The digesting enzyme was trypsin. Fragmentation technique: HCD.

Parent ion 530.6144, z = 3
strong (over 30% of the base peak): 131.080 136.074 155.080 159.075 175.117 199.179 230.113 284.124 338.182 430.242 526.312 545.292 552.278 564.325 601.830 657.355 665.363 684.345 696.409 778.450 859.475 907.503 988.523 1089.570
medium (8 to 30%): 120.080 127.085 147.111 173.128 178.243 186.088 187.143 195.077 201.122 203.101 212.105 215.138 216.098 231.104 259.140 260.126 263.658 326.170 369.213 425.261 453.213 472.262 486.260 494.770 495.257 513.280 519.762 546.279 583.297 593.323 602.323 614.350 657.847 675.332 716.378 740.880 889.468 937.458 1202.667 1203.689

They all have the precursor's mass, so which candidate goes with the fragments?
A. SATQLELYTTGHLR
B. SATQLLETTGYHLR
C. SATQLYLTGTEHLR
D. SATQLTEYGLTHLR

D, which is SATQLTEYGLTHLR.

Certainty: 0.99
Assignments: 131.080 (a2); 136.074 (imm(Y)); 159.075 (b2); 175.117 (y1); 187.143 (int LT-CO); 212.105 (int TQ-H2O); 215.138 (int LT); 230.113 (int TQ); 260.126 (b3); 263.658 (y4^2); 425.261 (y3); 430.242 (y7^2); 486.260 (y8-NH3^2); 494.770 (y8^2); 526.312 (y4); 545.292 (y9^2); 593.323 (y10-NH3^2); 601.830 (y10^2); 602.323 (b6); 657.355 (y11-NH3^2); 696.409 (y6); 716.378 (y12^2); 859.475 (y7); 988.523 (y8); 1089.570 (y9); 1202.667 (y10)